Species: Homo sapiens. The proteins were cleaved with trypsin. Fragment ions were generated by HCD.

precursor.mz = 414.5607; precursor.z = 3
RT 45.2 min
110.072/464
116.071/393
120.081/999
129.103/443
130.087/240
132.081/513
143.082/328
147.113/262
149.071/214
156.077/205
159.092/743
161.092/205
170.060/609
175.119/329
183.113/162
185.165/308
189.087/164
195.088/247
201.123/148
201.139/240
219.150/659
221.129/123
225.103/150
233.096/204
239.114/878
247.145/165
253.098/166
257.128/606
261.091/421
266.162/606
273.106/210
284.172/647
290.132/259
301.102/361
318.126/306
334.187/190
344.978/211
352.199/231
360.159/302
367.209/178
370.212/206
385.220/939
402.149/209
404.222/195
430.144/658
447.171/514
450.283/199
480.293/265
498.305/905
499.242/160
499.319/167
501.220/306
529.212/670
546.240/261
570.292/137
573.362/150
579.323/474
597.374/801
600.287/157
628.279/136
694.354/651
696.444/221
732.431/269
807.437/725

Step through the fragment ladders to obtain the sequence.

The neutral mass of the precursor (m/z 414.5607, 3+) is 1240.660 Da.

For the y series, read from the C-terminus and start from water plus a proton (19.018):
y1 147.113: +128.095 = K
y2 284.172: +137.059 = H
y3 385.220: +101.048 = T
y4 498.305: +113.085 = L/I
y5 597.374: +99.069 = V
y6 696.444: +99.070 = V
Delta (MH+ - last y): 545.22 = residues left unassigned

For the b series, read from the N-terminus and start from a proton (1.007):
b2 318.126: +317.119 = tentatively M + W, order unknown
b3 447.171: +129.045 = E
b4 546.240: +99.069 = V

What the steps support is [317.119 Da]EVVVLTHK; they leave the rest open. Mass does not tell L from I, so L stands for either.

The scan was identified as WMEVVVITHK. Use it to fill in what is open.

317.119: WM, 317.120 by calculation
Whole peptide: calculated 1240.664 Da, measured 1240.660.

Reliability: 0.99
Explained peaks: 147.113 -> y1, 284.172 -> y2, 385.220 -> y3, 498.305 -> y4, 597.374 -> y5, 696.444 -> y6, 318.126 -> b2, 447.171 -> b3, 546.240 -> b4, 129.103 -> y1-H2O, 130.087 -> y1-NH3, 266.162 -> y2-H2O, 367.209 -> y3-H2O, 480.293 -> y4-H2O, 290.132 -> a2, 334.187 -> int ITH-H2O, 352.199 -> int ITH, 360.159 -> int MEV, 110.072 -> imm H, 159.092 -> imm W